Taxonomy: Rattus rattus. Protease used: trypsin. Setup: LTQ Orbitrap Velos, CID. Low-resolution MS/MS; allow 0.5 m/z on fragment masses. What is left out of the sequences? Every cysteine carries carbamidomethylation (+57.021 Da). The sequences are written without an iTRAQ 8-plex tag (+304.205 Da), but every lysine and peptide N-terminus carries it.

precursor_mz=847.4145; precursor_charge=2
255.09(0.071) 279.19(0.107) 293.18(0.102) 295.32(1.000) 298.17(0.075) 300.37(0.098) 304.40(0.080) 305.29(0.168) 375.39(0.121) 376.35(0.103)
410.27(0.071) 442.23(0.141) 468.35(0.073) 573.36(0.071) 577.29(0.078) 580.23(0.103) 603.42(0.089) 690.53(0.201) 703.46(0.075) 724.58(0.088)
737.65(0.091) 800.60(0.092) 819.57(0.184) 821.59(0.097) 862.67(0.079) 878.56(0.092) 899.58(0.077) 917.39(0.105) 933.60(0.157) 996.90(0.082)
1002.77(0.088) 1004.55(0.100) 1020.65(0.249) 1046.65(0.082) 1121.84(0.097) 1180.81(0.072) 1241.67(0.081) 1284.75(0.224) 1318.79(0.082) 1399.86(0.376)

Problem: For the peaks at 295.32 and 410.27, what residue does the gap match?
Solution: Observed 114.95, residue mass 115.03, matched to aspartate (D).

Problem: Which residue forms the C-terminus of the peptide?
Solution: Y (tyrosine).

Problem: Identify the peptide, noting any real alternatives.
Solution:
- ASNLENSTYDLY (0.99)

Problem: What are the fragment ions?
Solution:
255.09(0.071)[unknown] 279.19(0.107)[unknown] 293.18(0.102)[unknown] 295.32(1.000)[y2] 298.17(0.075)[unknown] 300.37(0.098)[unknown] 304.40(0.080)[unknown] 305.29(0.168)[unknown] 375.39(0.121)[unknown] 376.35(0.103)[b1]
410.27(0.071)[y3] 442.23(0.141)[unknown] 468.35(0.073)[unknown] 573.36(0.071)[y4] 577.29(0.078)[b3] 580.23(0.103)[unknown] 603.42(0.089)[unknown] 690.53(0.201)[b4] 703.46(0.075)[unknown] 724.58(0.088)[unknown]
737.65(0.091)[unknown] 800.60(0.092)[unknown] 819.57(0.184)[b5] 821.59(0.097)[unknown] 862.67(0.079)[unknown] 878.56(0.092)[unknown] 899.58(0.077)[unknown] 917.39(0.105)[unknown] 933.60(0.157)[b6] 996.90(0.082)[unknown]
1002.77(0.088)[unknown] 1004.55(0.100)[y8] 1020.65(0.249)[b7] 1046.65(0.082)[unknown] 1121.84(0.097)[unknown] 1180.81(0.072)[unknown] 1241.67(0.081)[unknown] 1284.75(0.224)[b9] 1318.79(0.082)[y11] 1399.86(0.376)[b10]

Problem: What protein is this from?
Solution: Coatomer subunit alpha (Copa, G3V6T1, Rattus norvegicus), residues 386 to 397.

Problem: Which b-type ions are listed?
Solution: b1, b3, b4, b5, b6, b7, b9 and b10.

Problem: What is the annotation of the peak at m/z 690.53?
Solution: That peak, m/z 690.53, is b4: the first 4 residues (ASNL), charge 1+.